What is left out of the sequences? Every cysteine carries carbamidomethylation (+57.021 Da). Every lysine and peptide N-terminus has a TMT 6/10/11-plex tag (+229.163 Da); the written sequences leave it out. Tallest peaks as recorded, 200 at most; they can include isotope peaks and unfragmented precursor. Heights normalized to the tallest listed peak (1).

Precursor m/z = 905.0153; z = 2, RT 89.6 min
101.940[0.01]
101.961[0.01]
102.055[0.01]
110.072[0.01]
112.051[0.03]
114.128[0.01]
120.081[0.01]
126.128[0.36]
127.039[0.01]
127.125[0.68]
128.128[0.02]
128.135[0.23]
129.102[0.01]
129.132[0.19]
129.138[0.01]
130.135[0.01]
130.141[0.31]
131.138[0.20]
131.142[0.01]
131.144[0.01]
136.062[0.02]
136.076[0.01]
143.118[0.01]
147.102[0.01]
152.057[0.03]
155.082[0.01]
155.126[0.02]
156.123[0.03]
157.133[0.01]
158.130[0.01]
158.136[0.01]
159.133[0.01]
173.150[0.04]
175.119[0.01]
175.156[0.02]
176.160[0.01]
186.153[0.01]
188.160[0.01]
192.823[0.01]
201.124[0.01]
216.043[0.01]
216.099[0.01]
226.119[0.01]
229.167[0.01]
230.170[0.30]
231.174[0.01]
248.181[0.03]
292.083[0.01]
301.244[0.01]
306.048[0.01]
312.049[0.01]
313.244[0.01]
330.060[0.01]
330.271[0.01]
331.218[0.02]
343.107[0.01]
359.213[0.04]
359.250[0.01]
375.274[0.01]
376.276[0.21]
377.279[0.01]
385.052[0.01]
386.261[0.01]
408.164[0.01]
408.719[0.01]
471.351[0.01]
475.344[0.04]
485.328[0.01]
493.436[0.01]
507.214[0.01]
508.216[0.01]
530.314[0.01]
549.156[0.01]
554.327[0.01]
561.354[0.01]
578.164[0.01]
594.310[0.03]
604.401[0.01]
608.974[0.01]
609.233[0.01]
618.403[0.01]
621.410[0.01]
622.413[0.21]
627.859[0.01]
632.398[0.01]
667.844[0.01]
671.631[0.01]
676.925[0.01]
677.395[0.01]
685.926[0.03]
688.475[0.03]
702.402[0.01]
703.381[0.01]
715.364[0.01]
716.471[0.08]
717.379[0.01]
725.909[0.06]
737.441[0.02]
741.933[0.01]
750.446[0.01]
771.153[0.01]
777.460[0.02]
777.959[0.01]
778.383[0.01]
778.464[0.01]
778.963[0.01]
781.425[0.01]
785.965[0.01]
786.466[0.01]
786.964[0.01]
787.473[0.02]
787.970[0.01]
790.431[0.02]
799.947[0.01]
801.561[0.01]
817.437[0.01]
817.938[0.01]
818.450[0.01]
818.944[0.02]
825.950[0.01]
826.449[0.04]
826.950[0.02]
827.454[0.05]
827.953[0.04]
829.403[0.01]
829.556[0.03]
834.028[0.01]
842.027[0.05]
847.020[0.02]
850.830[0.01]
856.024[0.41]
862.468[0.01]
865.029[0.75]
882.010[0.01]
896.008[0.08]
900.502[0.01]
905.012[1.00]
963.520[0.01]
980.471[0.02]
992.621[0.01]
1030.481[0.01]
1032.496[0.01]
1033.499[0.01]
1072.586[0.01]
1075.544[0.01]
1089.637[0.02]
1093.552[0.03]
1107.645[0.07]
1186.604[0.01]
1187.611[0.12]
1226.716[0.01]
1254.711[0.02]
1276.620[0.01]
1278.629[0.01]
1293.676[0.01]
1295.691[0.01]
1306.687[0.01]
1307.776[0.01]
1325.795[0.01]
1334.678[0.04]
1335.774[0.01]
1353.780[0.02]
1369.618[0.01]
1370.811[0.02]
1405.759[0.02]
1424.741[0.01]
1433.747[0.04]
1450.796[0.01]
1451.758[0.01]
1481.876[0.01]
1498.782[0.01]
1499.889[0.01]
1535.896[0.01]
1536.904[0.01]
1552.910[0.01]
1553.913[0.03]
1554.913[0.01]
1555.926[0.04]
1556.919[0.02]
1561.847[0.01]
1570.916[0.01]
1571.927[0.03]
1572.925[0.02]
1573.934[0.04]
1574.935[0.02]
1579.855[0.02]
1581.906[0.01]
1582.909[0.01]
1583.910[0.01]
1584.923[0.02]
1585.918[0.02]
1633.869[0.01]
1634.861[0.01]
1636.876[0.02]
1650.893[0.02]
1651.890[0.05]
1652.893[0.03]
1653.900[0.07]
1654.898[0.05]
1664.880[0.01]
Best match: EKLY[Phospho]DFVK (confidence 0.99)
Mods: phosphorylation on Y4 | Explained intensity: 64% | Backbone bonds with an ion: 7 of 7 | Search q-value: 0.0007 | Organism: Homo sapiens | Precursor neutral mass: 1808.016 Da | Residues the ladder does not order: none
Peak labels: [(905.012, "precursor^2"), (127.125, "reporter"), (856.024, "precursor-98^2"), (126.128, "reporter"), (130.141, "reporter"), (230.170, "intact tag"), (128.135, "reporter"), (376.276, "y1"), (622.413, "y3"), (131.138, "reporter"), (129.132, "reporter"), (1187.611, "b5"), (896.008, "precursor-18^2"), (716.471, "b2"), (725.909, "y7^2"), (1433.747, "b7"), (475.344, "y2"), (359.213, "b1"), (1334.678, "b6"), (1093.552, "y6"), (829.556, "b3"), (688.475, "a2"), (594.310, "b5^2"), (737.441, "y4"), (1405.759, "a7"), (980.471, "y5"), (331.218, "a1"), (128.128, "reporter"), (801.561, "a3"), (1072.586, "b4"), (359.250, "y1-17"), (129.138, "reporter"), (717.379, "b7^2"), (1306.687, "a6"), (667.844, "b6^2"), (1075.544, "y6-18"), (130.135, "reporter"), (829.403, "KLY[Phospho]D internal"), (120.081, "imm F"), (377.279, "y1 M+1"), (604.401, "y3-18"), (216.043, "imm Y(ph)"), (102.055, "imm E"), (131.142, "reporter"), (136.076, "imm Y"), (231.174, "intact tag M+1"), (131.144, "reporter")]

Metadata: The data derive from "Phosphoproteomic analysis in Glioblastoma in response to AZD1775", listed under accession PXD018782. Species sampled: Homo sapiens. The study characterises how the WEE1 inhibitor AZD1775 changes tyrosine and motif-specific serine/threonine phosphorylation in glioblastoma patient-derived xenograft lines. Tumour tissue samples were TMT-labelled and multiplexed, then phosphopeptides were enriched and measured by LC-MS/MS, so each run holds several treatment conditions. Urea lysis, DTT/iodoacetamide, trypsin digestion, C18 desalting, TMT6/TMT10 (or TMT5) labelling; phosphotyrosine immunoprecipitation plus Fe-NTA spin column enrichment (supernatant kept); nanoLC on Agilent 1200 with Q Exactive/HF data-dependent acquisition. Sample conditions: strain: patient-derived xenograft line GBM22; material: glioblastoma xenograft tumour tissue; health: glioblastoma; method: TMT6plex labelling. The protease used was trypsin. Peptides were fragmented with HCD.